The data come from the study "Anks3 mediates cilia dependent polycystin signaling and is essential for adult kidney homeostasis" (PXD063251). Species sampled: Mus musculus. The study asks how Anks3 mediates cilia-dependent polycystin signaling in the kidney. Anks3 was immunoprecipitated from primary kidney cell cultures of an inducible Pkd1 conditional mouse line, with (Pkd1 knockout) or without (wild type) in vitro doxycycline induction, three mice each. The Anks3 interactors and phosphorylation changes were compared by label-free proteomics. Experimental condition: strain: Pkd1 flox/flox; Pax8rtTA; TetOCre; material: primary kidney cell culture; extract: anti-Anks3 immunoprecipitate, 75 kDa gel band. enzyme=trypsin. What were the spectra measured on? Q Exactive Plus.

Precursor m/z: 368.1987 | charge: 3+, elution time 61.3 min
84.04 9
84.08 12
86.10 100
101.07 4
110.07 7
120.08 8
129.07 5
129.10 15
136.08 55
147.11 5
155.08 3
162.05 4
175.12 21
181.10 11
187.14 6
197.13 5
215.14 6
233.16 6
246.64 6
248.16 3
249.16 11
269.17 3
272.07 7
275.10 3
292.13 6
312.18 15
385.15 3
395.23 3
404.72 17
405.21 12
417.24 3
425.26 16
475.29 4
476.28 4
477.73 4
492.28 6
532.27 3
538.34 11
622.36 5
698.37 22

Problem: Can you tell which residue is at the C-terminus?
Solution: Arginine (R).

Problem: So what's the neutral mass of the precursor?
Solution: In daltons, 1101.574, from (m/z − 1.00728) × 3.

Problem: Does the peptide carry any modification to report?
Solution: Yes. To report: carbamidomethylation on C4.

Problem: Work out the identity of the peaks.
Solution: imm. Q-NH3 84.04; imm. L/I 86.10; imm. Q 101.07; imm. H 110.07; imm. Y 136.08; y1 175.12; a2 249.16; YQ internal 292.13; y2 312.18; b3 405.21; y3 425.26; y4 538.34; y5 698.37

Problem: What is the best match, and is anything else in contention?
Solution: LYQC(+57.02)LLHR
ID confidence: almost certain

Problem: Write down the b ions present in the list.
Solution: b3.

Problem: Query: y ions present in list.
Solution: y1, y2, y3, y4 and y5.